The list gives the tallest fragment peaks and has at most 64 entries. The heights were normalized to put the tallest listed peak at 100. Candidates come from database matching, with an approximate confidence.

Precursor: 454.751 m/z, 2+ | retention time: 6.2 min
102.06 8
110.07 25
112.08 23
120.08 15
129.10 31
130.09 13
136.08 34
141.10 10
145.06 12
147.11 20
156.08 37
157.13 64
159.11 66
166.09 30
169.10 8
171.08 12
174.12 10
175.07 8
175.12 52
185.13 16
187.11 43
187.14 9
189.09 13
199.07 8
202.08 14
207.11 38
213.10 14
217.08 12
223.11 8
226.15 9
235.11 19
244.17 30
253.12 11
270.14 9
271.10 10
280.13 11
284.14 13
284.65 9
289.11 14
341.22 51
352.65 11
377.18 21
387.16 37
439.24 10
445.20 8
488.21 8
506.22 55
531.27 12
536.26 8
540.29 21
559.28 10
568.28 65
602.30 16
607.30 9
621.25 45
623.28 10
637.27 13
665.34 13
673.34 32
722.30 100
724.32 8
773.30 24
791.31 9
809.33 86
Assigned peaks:
m/z 102.06: immonium E
m/z 129.10: y1-H2O
m/z 130.09: y1-NH3
m/z 147.11: y1
m/z 226.15: y2-H2O
m/z 244.17: y2
m/z 284.65: b5(2+)
m/z 341.22: y3
m/z 439.24: b4
m/z 540.29: a5
m/z 568.28: b5
m/z 665.34: b6
Possible peptides:
1. RGPQEPPK (90%)
Elemental formula: C39H65N13O12; Calculated monoisotopic mass: 907.4876 Da; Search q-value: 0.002; Precursor neutral mass: 907.487 Da

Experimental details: Sample: Arabidopsis thaliana. The sample: material: anthers; time: flower stage 12-15; genotype: QQS overexpression (35S:QQS-GFP); extract: anti-GFP immunoprecipitation. Proteins were digested with trypsin. Mass spectrometer LTQ, fragmentation HCD.